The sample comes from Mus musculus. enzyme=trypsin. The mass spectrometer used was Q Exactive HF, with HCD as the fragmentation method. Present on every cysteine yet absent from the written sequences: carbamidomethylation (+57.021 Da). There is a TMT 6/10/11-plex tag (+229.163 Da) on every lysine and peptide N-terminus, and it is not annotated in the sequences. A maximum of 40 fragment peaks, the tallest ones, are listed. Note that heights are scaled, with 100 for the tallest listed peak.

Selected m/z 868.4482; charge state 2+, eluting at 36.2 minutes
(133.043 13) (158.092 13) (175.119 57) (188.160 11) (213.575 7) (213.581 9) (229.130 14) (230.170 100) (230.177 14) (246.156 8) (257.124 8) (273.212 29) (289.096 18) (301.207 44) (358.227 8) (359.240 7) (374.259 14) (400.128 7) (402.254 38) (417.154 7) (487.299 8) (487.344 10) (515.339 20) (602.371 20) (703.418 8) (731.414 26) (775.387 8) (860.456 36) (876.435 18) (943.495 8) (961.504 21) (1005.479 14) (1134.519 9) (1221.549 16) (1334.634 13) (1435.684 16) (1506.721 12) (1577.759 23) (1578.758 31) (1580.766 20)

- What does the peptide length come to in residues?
  Number of residues: 13.

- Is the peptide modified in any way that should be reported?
  No modification to report.

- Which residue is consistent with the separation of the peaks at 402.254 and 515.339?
  A residue mass of 113.084, that of leucine or isoleucine (L/I), matches the observed gap of 113.085.

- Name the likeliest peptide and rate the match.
  ATLSEETCQQLAR (0.99)

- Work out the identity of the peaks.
  133.043 imm C(cam), 158.092 y1-NH3+, 175.119 y1+, 229.130 y2-NH3+, 230.170 intact tag, 246.156 y2+, 257.124 int(QQ), 273.212 a1+, 289.096 int(CQ), 301.207 b1+, 359.240 y3+, 374.259 a2+, 402.254 b2+, 417.154 int(CQQ), 487.299 y4+, 487.344 a3+, 515.339 b3+, 602.371 b4+, 703.418 a5+, 731.414 b5+, 775.387 y6+, 860.456 b6+, 876.435 y7+, 943.495 b7-H2O+, 961.504 b7+, 1005.479 y8+, 1134.519 y9+, 1221.549 y10+, 1334.634 y11+, 1435.684 y12+

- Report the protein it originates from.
  3',5'-cyclic-AMP phosphodiesterase 4A (Pde4a, O89084), residues 215 to 227.

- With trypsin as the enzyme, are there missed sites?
  Count: 0.

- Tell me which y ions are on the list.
  y1, y2, y3, y4, y6, y7, y8, y9, y10, y11 and y12.